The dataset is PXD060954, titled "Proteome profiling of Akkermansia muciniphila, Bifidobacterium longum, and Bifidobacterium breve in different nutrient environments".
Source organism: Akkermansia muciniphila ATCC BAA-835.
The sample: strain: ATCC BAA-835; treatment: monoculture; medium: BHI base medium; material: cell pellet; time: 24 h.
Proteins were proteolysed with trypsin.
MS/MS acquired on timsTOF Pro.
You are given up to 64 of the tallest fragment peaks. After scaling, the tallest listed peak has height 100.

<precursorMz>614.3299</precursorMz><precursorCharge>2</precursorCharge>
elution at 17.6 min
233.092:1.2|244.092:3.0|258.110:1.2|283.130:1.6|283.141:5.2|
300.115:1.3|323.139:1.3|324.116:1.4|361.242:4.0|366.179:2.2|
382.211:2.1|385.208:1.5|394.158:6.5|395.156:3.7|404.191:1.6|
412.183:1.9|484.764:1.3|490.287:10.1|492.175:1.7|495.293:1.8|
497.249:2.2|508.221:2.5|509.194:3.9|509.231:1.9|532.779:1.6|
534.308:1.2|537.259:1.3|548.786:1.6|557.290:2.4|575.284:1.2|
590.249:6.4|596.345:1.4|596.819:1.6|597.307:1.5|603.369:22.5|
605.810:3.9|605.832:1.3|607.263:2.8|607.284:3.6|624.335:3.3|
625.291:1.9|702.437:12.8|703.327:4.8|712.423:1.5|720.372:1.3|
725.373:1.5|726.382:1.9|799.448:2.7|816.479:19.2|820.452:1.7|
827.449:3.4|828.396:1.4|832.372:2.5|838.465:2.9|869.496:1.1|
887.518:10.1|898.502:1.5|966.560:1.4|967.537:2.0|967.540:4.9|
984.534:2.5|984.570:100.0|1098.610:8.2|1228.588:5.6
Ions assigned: 244.092 is b2 | 283.141 is NPA internal | 324.116 is b3-NH3 | 361.242 is y3 | 395.156 is b4-NH3 | 412.183 is b4 | 490.287 is y4 | 495.293 is PANVI internal | 509.194 is b5-NH3 | 603.369 is y5 | 607.284 is b6-H2O | 624.335 is PANVIE internal | 625.291 is b6 | 702.437 is y6 | 720.372 is b7-H2O | 799.448 is y7-NH3 | 816.479 is y7 | 887.518 is y8 | 966.560 is y9-H2O | 967.540 is y9-NH3 | 984.570 is y9 | 1098.610 is y10
Peptide matches:
1. ENPANVIETLK (high)
Chemical formula: C53H90N14O19 | Error: -4.4 ppm | Explained intensity: 71% | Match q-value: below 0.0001 | Source protein: Sel1 domain protein repeat-containing protein (Amuc_2163, B2UPU2) | Residues: 197-207 | Species: Akkermansia muciniphila | Neutral mass: 1226.645 Da | Order not shown by the fragments: T9-K11